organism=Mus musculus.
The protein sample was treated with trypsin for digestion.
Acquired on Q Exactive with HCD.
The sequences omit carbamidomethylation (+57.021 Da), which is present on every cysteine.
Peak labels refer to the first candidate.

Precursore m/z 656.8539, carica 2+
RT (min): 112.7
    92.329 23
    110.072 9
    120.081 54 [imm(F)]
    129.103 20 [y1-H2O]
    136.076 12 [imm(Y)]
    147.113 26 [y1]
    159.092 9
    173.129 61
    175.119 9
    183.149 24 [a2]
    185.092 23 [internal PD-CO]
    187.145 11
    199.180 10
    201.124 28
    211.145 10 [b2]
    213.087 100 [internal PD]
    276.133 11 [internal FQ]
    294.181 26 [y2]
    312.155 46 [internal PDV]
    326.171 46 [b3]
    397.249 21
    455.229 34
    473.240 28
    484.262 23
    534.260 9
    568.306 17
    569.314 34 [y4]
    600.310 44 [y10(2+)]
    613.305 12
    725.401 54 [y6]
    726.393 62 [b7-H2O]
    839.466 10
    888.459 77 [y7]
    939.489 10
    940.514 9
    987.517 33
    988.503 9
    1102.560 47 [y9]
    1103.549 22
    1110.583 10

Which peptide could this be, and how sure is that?
LPDVYGVFQFK 99%

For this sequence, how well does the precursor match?
The theoretical value, m/z 656.8504, yields a relative error of +5.3 ppm.